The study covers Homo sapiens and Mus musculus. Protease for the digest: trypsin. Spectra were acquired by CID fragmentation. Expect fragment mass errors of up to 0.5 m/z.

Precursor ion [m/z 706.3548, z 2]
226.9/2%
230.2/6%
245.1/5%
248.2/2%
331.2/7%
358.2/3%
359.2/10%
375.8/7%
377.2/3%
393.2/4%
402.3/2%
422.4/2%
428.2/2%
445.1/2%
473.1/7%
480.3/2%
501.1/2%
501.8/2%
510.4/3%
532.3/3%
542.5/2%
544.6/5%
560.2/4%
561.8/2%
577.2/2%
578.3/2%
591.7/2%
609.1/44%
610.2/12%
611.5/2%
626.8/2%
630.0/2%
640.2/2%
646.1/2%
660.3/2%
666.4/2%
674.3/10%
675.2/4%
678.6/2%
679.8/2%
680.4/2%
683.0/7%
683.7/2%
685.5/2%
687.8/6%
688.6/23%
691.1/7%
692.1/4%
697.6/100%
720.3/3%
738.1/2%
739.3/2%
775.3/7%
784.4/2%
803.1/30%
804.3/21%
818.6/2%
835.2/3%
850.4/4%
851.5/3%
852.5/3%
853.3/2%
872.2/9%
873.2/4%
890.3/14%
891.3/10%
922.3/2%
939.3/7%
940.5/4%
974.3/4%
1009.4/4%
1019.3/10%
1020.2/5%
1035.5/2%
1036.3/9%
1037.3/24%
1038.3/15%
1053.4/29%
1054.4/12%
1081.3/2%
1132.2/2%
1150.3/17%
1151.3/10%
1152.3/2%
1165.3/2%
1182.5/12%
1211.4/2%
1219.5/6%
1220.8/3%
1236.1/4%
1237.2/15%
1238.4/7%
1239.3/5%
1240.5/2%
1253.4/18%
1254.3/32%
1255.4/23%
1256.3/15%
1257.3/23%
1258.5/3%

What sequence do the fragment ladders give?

With m/z 706.3548 and charge 2+, the precursor has a neutral mass of 1410.695 Da.

Reading from the C-terminal end, the y series starts at water plus a proton (19.018):
y(n) 609.1: +590.1 = an unassigned stretch
y(n) 939.3: +330.2 = an unassigned stretch
y(n) 1053.4: +114.1 = N
Final y -> MH+: 358.3 = E with the terminal +229.16

Reading from the N-terminal end, the b series starts at a proton (1.007):
b1 359.2: +358.2 = E with the terminal +229.16
b2 473.1: +113.9 = N
b3 560.2: +87.1 = S
b4 674.3: +114.1 = N
b5 803.1: +128.8 = E
b6 890.3: +87.2 = S
b7 1037.3: +147.0 = F
b8 1150.3: +113.0 = L/I
Final b -> MH+ less water: 243.4 = a gap that fits D + Q, or E + N, or G + W, or R + S (order open)

Combined: [TMT6plex]-ENSNESFL[gap 243.4]. These steps give only the mass of each gap. L is written for L/I.

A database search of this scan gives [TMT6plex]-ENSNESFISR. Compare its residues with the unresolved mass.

243.4: SR, 243.133 by calculation
The peptide's calculated mass is 1410.694 Da.

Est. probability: 99%
Annotation: {"609.1": "y5", "939.3": "y8", "1053.4": "y9", "359.2": "b1", "473.1": "b2", "560.2": "b3", "674.3": "b4", "803.1": "b5", "890.3": "b6", "1037.3": "b7", "1150.3": "b8", "720.3": "y6-H2O", "835.2": "y7-NH3", "1036.3": "y9-NH3", "872.2": "b6-H2O", "1019.3": "b7-H2O", "1219.5": "b9-H2O", "331.2": "a1", "445.1": "a2", "532.3": "a3", "646.1": "a4", "775.3": "a5", "1009.4": "a7", "697.6": "precursor-H2O++", "610.2": "y5 isotope", "675.2": "b4 isotope", "891.3": "b6 isotope", "1020.2": "b7-H2O isotope", "1038.3": "b7 isotope", "1054.4": "y9 isotope", "1151.3": "b8 isotope"}